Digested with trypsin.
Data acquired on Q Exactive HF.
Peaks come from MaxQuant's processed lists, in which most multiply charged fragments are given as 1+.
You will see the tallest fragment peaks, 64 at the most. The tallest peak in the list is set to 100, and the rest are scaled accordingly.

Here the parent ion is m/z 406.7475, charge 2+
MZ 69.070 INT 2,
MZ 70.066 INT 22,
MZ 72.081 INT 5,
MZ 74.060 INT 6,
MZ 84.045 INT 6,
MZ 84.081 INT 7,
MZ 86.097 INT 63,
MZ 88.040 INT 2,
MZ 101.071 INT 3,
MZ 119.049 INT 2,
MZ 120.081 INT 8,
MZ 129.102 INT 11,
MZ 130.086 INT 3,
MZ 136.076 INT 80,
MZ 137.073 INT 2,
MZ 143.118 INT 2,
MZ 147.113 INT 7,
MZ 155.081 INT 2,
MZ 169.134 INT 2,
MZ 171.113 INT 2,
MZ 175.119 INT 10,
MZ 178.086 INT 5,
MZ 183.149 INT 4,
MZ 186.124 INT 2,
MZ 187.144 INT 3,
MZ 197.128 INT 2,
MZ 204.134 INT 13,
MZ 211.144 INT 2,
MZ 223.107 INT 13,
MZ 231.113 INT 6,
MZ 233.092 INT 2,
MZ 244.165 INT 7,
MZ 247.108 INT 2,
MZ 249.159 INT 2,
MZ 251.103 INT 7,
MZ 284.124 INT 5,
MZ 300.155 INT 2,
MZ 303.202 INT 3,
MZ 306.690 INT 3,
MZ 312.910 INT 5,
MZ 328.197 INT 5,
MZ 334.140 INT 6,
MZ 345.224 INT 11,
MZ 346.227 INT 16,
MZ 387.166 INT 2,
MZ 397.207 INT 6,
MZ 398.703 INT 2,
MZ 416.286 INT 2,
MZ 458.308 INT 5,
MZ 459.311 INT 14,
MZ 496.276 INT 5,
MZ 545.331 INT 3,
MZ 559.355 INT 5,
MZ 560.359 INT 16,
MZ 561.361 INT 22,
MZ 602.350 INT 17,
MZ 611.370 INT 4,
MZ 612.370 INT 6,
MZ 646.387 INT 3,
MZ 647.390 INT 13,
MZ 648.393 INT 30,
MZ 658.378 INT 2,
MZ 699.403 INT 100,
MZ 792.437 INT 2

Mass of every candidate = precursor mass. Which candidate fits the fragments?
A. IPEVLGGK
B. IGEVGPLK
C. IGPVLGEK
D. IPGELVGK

Result: D, IPGELVGK. b and y ions matched: 5 for A, 4 for B, 4 for C and 9 for D.

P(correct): 99%
What each peak is:
699.403	y7
86.097	imm. L/I
70.066	imm. P
602.350	y6
204.134	y2
129.102	y1-H2O
147.113	y1
84.081	imm. K-NH3
84.045	imm. E-H2O
397.207	b4
72.081	imm. V
284.124	internal-PGE
496.276	internal-PGELV
183.149	a2
545.331	y5
130.086	y1-NH3
303.202	y3
186.124	y2-H2O
300.155	internal-GEL
416.286	y4
211.144	b2